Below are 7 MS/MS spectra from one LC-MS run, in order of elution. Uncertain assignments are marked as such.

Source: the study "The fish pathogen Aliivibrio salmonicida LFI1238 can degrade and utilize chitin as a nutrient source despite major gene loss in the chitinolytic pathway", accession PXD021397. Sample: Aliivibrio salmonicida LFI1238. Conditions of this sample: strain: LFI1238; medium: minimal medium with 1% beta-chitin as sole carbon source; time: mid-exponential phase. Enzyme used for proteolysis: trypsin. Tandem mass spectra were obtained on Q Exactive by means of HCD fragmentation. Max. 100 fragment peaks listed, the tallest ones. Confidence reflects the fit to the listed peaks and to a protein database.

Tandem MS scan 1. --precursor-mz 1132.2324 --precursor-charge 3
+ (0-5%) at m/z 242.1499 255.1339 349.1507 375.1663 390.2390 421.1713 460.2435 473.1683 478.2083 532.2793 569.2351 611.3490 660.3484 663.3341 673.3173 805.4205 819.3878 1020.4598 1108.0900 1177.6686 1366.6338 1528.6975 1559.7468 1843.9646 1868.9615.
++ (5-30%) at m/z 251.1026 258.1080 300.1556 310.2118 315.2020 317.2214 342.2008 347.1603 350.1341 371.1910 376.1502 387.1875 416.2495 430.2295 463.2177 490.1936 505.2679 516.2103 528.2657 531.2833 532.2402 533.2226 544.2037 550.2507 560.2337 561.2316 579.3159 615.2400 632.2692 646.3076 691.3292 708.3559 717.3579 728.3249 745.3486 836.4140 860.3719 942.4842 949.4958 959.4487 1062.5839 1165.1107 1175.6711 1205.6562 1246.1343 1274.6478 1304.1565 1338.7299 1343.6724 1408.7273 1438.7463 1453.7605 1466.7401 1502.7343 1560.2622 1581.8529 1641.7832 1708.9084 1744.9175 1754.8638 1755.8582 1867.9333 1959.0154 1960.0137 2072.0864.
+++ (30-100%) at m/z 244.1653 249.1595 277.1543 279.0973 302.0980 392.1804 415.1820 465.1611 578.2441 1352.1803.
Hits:
1) LYDADLPDYNAAIDVYKDYIIIQEYTAPK with an M+1 precursor: firm
Peak labels:
- y2 +PK, 244.1653
- y3 +A, 315.2020
- y4 +T, 416.2495
- y5 +Y, 579.3159
- y6 +E, 708.3559
- y7 +Q, 836.4140
- y8 +I, 949.4958
- y9 +I, 1062.5839
- y10 +I, 1175.6711
- y11 +Y, 1338.7299
- y12 +D, 1453.7605
- y13 +K, 1581.8529
- y14 +Y, 1744.9175
- y15 +V, 1843.9646
- y16 +D, 1959.0154
- y17 +I, 2072.0864
- y21²⁺, 1246.1343
- y23²⁺ +PD, 1352.1803
- y24²⁺ +L, 1408.7273
- b2 +LY, 277.1543
- b3 +D, 392.1804
- b4 +A, 463.2177
- b5 +D, 578.2441
- b6 +L, 691.3292
- b23²⁺, 1343.6724
- y7-NH3, 819.3878
- b5-H2O, 560.2337
- b6-H2O, 673.3173
- a2, 249.1595
- a5, 550.2507
- a6, 663.3341
- internal-IQ, 242.1499
- internal-YD-CO, 251.1026
- internal-QE, 258.1080
- internal-YD, 279.0973
- internal-ADL, 300.1556
- internal-DAD, 302.0980
- internal-YNA, 349.1507
- internal-YDA, 350.1341
- internal-IQE, 371.1910
- internal-PDY, 376.1502
- internal-YII, 390.2390
- internal-DADL, 415.1820
- internal-QEY, 421.1713
- internal-YDAD, 465.1611
- internal-PDYN, 490.1936
- internal-DYII, 505.2679
- internal-PDYNA, 561.2316
- internal-PDYNAA, 632.2692
- y16 M+1, 1960.0137

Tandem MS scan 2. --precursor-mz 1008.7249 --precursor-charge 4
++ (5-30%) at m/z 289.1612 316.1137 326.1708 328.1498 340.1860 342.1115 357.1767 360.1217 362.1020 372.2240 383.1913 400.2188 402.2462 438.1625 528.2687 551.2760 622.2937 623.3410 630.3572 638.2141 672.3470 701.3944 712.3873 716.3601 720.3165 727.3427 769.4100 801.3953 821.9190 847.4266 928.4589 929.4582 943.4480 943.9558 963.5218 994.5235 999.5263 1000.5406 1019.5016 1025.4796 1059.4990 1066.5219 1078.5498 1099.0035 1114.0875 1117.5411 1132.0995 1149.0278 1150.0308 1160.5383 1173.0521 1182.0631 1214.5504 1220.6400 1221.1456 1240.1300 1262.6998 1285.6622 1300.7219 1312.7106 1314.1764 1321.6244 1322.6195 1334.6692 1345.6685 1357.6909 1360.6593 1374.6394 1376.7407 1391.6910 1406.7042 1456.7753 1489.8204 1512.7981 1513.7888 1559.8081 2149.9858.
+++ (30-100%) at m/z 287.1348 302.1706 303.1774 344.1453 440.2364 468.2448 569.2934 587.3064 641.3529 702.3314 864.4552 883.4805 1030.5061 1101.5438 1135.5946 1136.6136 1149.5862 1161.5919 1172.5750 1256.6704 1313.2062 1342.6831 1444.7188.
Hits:
1) TVTPEIQTFIDDMIETM[Oxidation]YDEEGIGLAATQVDFHQR with an M+2 precursor: good
2) TVTPEIQTFIDDM[Oxidation]IETMYDEEGIGLAATQVDFHQR with an M+2 precursor: speculative
Too few site-determining ions to place the modification firmly.
Peak labels for the first candidate:
- y2 +QR, 303.1774
- y3 +H, 440.2364
- y4 +F, 587.3064
- y5 +D, 702.3314
- y6 +V, 801.3953
- y7 +Q, 929.4582
- y8 +T, 1030.5061
- y9 +A, 1101.5438
- y9²⁺, 551.2760
- y10 +A, 1172.5750
- y11 +L, 1285.6622
- y12 +G, 1342.6831
- y14 +GI, 1512.7981
- y17²⁺ +DEE, 943.4480
- y20²⁺ +TM[Oxidation]Y, 1149.0278
- b3 +TVT, 302.1706
- b5 +PE, 528.2687
- b6 +I, 641.3529
- b7 +Q, 769.4100
- b12, 1360.6593
- y4-H2O, 569.2934
- b6-H2O, 623.3410
- internal-EEG, 316.1137
- internal-TPE, 328.1498
- internal-PEI, 340.1860
- internal-IDD, 344.1453
- internal-EGIG, 357.1767
- internal-DDM, 362.1020
- internal-ATQV, 400.2188
- internal-PEIQ, 468.2448
- internal-PEIQTF, 716.3601
- y17²⁺ M+1, 943.9558
- y14 M+1, 1513.7888

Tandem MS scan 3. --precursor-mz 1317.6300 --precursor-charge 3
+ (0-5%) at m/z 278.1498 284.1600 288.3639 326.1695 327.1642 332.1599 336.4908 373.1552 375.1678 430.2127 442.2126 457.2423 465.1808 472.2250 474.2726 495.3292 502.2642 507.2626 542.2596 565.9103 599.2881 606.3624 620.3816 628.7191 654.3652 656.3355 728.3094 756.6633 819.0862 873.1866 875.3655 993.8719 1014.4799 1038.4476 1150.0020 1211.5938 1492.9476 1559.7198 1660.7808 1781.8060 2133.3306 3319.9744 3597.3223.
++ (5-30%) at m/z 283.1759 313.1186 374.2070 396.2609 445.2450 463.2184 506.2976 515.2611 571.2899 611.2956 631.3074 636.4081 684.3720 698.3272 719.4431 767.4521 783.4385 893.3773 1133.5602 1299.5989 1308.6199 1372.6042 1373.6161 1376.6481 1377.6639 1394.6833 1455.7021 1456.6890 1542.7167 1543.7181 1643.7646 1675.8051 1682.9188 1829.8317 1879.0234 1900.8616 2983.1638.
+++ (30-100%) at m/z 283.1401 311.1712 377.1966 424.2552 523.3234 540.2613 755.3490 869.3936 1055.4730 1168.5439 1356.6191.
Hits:
1) LM[Oxidation]PNVLVFNSDFPANPYLAGETSVGMLWNGSAYMAR with an M+2 precursor: tentative
2) LM[Oxidation]PNVLVFN[Deamidated]SDFPANPYLAGETSVGMLWNGSAYMAR with an M+1 precursor: speculative
The extra dalton could be deamidation or an isotope peak.
Peak labels for the first candidate:
- y3 +MAR, 377.1966
- y4 +Y, 540.2613
- y5 +A, 611.2956
- y6 +S, 698.3272
- y7 +G, 755.3490
- y8 +N, 869.3936
- y9 +W, 1055.4730
- y10 +L, 1168.5439
- y11 +M, 1299.5989
- y12 +G, 1356.6191
- y13 +V, 1455.7021
- y14 +S, 1542.7167
- y15 +T, 1643.7646
- y17 +GE, 1829.8317
- y18 +A, 1900.8616
- b4, 472.2250
- b5 +V, 571.2899
- b6 +L, 684.3720
- b7 +V, 783.4385
- b15, 1675.8051
- y9-NH3, 1038.4476
- b7-CH4SO, 719.4431
- b12-NH3, 1376.6481
- internal-PAN, 283.1401
- internal-PNV, 311.1712
- internal-PYL, 374.2070
- internal-NPY, 375.1678
- internal-PNVL, 424.2552
- internal-PYLA, 445.2450
- internal-LVFN, 474.2726
- internal-PYLAG, 502.2642
- internal-PNVLV, 523.3234
- internal-PYLAGE, 631.3074
- internal-PANPYL, 656.3355
- y14 M+1, 1543.7181

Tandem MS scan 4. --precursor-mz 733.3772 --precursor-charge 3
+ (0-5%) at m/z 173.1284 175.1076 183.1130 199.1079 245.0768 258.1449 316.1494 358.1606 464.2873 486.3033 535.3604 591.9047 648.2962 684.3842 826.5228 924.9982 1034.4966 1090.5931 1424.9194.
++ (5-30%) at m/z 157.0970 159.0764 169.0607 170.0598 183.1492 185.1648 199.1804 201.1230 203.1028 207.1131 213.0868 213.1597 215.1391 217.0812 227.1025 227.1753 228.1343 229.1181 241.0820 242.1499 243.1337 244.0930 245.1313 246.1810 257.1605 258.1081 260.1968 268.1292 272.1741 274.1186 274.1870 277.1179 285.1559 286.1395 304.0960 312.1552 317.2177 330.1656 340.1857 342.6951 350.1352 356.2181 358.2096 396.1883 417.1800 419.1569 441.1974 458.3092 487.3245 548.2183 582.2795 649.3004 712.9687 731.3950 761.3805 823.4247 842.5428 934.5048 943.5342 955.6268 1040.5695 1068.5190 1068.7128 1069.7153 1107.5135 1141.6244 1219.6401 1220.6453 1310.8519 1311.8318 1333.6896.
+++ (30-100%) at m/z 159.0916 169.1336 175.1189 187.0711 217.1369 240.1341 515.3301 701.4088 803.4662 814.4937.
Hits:
1) DAYSWLKDQFEIWGAIVR with an M+1 precursor: firm
Peak labels:
- y1 +R, 175.1189
- y2 +V, 274.1870
- y4 +AI, 458.3092
- y5 +G, 515.3301
- y6 +W, 701.4088
- y7 +I, 814.4937
- y8 +E, 943.5342
- y11 +DQF, 1333.6896
- y12²⁺ +K, 731.3950
- b2 +DA, 187.0711
- b3 +Y, 350.1352
- b9, 1107.5135
- y2-NH3, 257.1605
- y6-NH3, 684.3842
- y6-NH3²⁺, 342.6951
- b2-H2O, 169.0607
- b4-H2O, 419.1569
- a2, 159.0764
- internal-GAI, 242.1499
- immonium W, 159.0916

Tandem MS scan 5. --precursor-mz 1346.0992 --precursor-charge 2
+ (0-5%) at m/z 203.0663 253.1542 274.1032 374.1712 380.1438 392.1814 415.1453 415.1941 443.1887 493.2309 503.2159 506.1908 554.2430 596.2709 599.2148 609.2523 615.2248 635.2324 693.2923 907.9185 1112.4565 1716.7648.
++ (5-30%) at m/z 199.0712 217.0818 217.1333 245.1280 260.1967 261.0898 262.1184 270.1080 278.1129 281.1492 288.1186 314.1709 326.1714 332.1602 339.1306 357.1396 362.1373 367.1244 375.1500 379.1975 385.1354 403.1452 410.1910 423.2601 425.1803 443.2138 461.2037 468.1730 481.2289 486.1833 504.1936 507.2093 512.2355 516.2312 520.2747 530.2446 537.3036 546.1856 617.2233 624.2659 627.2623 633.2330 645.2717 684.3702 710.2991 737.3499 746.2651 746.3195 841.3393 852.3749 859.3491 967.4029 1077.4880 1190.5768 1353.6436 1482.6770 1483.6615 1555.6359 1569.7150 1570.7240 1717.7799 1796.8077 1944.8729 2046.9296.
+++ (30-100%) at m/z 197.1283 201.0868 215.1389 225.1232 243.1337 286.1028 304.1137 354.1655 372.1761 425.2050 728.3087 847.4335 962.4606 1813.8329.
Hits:
1) EIEASDTMPFSEYLDDYFNYLK with an M+1 precursor: firm
Peak labels:
- y2 +LK, 260.1967
- y3 +Y, 423.2601
- y4 +N, 537.3036
- y5 +F, 684.3702
- y6 +Y, 847.4335
- y7 +D, 962.4606
- y8 +D, 1077.4880
- y9 +L, 1190.5768
- y10 +Y, 1353.6436
- y11 +E, 1482.6770
- y12 +S, 1569.7150
- y13 +F, 1716.7648
- y14 +P, 1813.8329
- y15 +M, 1944.8729
- b2 +EI, 243.1337
- b3 +E, 372.1761
- b4 +A, 443.2138
- b5 +S, 530.2446
- b6 +D, 645.2717
- b7 +T, 746.3195
- y4-NH3, 520.2747
- y14-NH3, 1796.8077
- b2-H2O, 225.1232
- b3-H2O, 354.1655
- b4-H2O, 425.2050
- b5-H2O, 512.2355
- b6-H2O, 627.2623
- b7-H2O, 728.3087
- b8-H2O, 859.3491
- a2, 215.1389
- internal-DT-H2O, 199.0712
- internal-EA, 201.0868
- internal-SD, 203.0663
- internal-DT, 217.0818
- internal-PF-CO, 217.1333
- internal-PF, 245.1280
- internal-FN, 262.1184
- internal-EAS-H2O, 270.1080
- internal-ASD, 274.1032
- internal-NY, 278.1129
- internal-SDT-H2O, 286.1028
- internal-EAS, 288.1186
- internal-SDT, 304.1137
- internal-IEA, 314.1709
- internal-PFS, 332.1602
- internal-SEY-H2O, 362.1373
- internal-ASDT, 375.1500
- internal-SEY, 380.1438
- internal-YLD, 392.1814
- internal-EASD, 403.1452
- internal-YFN, 425.1803
- internal-PFSE, 461.2037
- internal-SEYL, 493.2309
- internal-YLDD, 507.2093
- internal-PFSEY, 624.2659
- internal-PFSEYL, 737.3499
- y12 M+1, 1570.7240
- y13 M+1, 1717.7799

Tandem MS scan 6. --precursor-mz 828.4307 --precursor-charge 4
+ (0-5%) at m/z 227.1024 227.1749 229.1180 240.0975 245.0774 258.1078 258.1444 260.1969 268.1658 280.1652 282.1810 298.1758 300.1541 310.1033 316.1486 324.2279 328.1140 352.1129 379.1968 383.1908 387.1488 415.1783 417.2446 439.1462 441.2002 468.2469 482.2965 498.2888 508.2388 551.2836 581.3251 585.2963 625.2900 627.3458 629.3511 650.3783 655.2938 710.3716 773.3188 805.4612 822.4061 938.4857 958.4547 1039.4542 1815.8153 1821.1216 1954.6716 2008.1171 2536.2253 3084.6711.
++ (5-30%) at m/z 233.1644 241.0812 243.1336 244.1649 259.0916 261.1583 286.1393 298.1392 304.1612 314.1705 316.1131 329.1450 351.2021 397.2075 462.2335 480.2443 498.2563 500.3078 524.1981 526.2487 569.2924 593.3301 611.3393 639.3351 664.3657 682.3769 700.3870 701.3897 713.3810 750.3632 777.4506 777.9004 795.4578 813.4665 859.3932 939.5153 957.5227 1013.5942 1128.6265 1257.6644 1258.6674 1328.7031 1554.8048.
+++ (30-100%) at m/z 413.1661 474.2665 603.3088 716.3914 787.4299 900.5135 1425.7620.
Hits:
1) EALTTLALAQEESLDGIEPAEDLLALEGLER with an M+1 precursor: good
Peak labels:
- y2 +ER, 304.1612
- y3 +L, 417.2446
- y4 +G, 474.2665
- y5 +E, 603.3088
- y6 +L, 716.3914
- y7 +A, 787.4299
- y8 +L, 900.5135
- y9 +L, 1013.5942
- y10 +D, 1128.6265
- y11 +E, 1257.6644
- y12 +A, 1328.7031
- y13 +P, 1425.7620
- y13²⁺, 713.3810
- y14 +E, 1554.8048
- y14²⁺, 777.9004
- b3 +EAL, 314.1705
- b6 +TTL, 629.3511
- b7 +A, 700.3870
- b8 +L, 813.4665
- y5-H2O, 585.2963
- b4-H2O, 397.2075
- b5-H2O, 498.2563
- b6-H2O, 611.3393
- b7-H2O, 682.3769
- b8-H2O, 795.4578
- internal-EP, 227.1024
- internal-LL, 227.1749
- internal-LD, 229.1180
- internal-QE-H2O, 240.0975
- internal-EE-H2O, 241.0812
- internal-IE, 243.1336
- internal-ED, 245.0774
- internal-QE, 258.1078
- internal-EE, 259.0916
- internal-LDG, 286.1393
- internal-EPA, 298.1392
- internal-GIE, 300.1541
- internal-AED, 316.1131
- internal-SLD, 316.1486
- internal-AQE, 329.1450
- internal-QEE, 387.1488
- internal-PAED, 413.1661
- internal-DGIE, 415.1783
- internal-PAEDL, 526.2487
- internal-PAEDLL, 639.3351
- b7 M+1, 701.3897
- y11 M+1, 1258.6674

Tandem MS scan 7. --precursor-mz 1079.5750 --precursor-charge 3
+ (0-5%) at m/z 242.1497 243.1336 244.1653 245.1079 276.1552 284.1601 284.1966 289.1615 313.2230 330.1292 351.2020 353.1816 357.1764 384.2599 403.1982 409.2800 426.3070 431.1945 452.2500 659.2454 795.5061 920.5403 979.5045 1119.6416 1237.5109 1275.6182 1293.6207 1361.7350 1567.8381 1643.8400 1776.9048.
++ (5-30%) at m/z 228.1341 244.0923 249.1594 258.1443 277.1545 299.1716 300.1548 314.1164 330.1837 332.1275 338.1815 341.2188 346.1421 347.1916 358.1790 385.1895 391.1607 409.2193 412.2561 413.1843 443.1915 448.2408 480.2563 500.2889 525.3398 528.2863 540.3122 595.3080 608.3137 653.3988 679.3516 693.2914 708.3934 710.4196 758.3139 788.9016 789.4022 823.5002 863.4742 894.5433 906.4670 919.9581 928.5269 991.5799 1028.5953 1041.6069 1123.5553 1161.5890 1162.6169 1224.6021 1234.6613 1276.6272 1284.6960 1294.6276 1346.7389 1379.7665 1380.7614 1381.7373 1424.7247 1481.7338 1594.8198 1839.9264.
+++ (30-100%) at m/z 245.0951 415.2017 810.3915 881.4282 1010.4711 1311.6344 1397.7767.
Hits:
1) IGIGIAQGLAFGADLPM[Oxidation]IGISTLEAMAQAAYR with an M+1 precursor: good
Peak labels:
- y2 +YR, 338.1815
- y3 +A, 409.2193
- y4 +A, 480.2563
- y5 +Q, 608.3137
- y6 +A, 679.3516
- y7 +M, 810.3915
- y8 +A, 881.4282
- y9 +E, 1010.4711
- y10 +L, 1123.5553
- y11 +T, 1224.6021
- y12 +S, 1311.6344
- y13 +I, 1424.7247
- y14 +G, 1481.7338
- y15 +I, 1594.8198
- y17²⁺ +PM[Oxidation], 919.9581
- b3 +IGI, 284.1966
- b4 +G, 341.2188
- b6 +IA, 525.3398
- b7 +Q, 653.3988
- b8 +G, 710.4196
- b9 +L, 823.5002
- b10 +A, 894.5433
- b11 +F, 1041.6069
- b14 +GAD, 1284.6960
- b15 +L, 1397.7767
- y12-H2O, 1293.6207
- y15-NH3²⁺, 789.4022
- b15-H2O, 1379.7665
- b15-NH3, 1380.7614
- a4, 313.2230
- a9, 795.5061
- internal-GIG, 228.1341
- internal-GIA, 242.1497
- internal-LE, 243.1336
- internal-GAD, 244.0923
- internal-PM[Oxidation], 245.0951
- internal-GIS, 258.1443
- internal-QGL, 299.1716
- internal-ADL, 300.1548
- internal-EAM-H2O, 314.1164
- internal-EAM, 332.1275
- internal-GADL, 357.1764
- internal-LPM[Oxidation], 358.1790
- internal-FGAD, 391.1607
- internal-PM[Oxidation]IG, 415.2017
- internal-PM[Oxidation]IGI, 528.2863
- y12-H2O M+1, 1294.6276